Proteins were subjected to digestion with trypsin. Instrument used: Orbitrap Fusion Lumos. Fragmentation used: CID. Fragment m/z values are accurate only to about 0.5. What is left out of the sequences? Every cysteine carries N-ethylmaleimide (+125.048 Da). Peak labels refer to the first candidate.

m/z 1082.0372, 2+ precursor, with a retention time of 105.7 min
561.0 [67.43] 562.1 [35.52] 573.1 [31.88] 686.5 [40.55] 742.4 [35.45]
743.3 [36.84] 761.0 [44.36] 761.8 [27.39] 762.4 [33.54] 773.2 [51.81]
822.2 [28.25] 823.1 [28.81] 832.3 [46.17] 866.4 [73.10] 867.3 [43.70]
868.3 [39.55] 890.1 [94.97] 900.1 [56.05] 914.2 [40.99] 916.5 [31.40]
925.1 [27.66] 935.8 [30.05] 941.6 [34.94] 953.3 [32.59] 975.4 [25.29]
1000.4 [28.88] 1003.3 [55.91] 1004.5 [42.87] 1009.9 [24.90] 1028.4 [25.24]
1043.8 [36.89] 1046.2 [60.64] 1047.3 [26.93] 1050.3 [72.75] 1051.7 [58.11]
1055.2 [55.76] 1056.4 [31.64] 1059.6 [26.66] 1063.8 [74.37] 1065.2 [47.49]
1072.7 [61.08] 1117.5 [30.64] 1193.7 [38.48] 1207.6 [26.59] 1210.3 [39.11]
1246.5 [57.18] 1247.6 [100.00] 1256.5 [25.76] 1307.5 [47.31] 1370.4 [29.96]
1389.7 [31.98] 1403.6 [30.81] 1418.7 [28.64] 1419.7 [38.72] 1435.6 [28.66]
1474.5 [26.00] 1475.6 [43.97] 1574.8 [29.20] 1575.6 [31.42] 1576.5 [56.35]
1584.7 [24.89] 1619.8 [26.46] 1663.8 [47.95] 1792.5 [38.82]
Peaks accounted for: 573.1 = y5; 686.5 = y6 +L; 773.2 = y7 +S; 1065.2 = y9 +EY; 1193.7 = y10 +Q; 1307.5 = y11 +N; 1435.6 = y12 +Q; 1663.8 = y13 +C; 832.3 = y13^2; 1792.5 = y14 +E; 823.1 = y13-H2O^2; 953.3 = y15^2 or b7-NH3; 1072.7 = p-H2O^2
Shortlist:
* QEIECQNQEYSLLLSIK (confidence 99%)
Modifications: only the fixed ones; Theoretical neutral mass: 2162.0565 Da; Precursor error: +1.5 ppm; Bonds covered: 9 of 16; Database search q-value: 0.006; Protein: Keratin, type I cytoskeletal 9 (KRT9, P35527); Protein's organism: Homo sapiens; Neutral mass: 2162.060 Da